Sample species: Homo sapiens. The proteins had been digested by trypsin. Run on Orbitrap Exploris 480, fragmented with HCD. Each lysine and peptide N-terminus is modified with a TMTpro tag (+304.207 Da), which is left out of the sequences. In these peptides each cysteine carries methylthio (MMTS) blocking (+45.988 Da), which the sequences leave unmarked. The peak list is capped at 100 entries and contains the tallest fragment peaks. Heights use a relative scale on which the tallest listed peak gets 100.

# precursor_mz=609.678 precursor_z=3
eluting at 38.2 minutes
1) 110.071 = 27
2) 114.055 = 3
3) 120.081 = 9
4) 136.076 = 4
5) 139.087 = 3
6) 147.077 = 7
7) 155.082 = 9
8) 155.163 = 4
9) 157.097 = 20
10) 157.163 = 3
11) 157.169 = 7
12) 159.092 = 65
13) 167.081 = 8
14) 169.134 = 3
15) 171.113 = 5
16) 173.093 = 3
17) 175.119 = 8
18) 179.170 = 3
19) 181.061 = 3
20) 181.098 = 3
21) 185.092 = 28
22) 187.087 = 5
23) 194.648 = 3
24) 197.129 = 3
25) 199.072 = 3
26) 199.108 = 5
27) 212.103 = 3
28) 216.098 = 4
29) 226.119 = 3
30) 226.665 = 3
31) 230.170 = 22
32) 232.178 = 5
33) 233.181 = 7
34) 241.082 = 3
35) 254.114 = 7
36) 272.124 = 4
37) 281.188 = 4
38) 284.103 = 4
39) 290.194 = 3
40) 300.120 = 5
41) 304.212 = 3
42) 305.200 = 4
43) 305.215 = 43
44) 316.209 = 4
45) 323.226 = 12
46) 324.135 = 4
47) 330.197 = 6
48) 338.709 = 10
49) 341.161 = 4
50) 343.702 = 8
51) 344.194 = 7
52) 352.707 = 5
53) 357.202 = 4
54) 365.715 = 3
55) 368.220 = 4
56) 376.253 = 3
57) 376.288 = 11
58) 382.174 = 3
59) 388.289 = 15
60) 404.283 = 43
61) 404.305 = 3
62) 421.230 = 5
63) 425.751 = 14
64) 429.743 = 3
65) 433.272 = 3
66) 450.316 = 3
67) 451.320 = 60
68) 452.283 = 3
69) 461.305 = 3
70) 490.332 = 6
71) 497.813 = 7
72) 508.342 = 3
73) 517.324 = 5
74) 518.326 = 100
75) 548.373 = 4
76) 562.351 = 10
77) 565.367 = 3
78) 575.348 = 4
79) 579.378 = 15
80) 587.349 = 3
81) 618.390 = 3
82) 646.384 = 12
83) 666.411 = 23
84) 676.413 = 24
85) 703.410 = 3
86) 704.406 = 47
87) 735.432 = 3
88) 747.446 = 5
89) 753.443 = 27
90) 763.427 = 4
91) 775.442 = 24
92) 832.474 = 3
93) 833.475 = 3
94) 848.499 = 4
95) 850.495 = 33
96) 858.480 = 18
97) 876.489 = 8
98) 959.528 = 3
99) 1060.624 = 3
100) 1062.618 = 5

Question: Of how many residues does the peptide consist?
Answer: It has 11 residues.

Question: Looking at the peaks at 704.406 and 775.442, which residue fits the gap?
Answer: That is a gap of 71.036, so it matches alanine (A) (residue mass 71.037).

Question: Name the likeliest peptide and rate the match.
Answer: VNWATTPSSQK [99%]

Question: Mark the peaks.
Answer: 155.082 internal AT-H2O | 157.097 internal PS-CO | 159.092 W immonium | 167.081 internal PS-H2O | 171.113 internal TP-CO | 173.093 internal AT | 181.098 internal TP-H2O | 185.092 internal PS | 199.108 internal TP | 216.098 internal SQ | 254.114 internal PSS-H2O | 272.124 internal PSS | 290.194 y2²⁺ | 305.215 tag ion | 368.220 y4-H2O²⁺ | 376.288 a1 | 404.283 b1 | 425.751 y5²⁺ | 451.320 y1 | 490.332 a2 | 518.326 b2 | 562.351 y2-NH3 | 579.378 y2 | 666.411 y3 | 676.413 a3 | 704.406 b3 | 735.432 y4-H2O | 747.446 a4 | 753.443 y4 | 775.442 b4 | 833.475 y5-NH3 | 848.499 a5 | 850.495 y5 | 858.480 b5-H2O | 876.489 b5 | 959.528 b6-H2O

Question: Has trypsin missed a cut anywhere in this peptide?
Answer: The peptide contains none.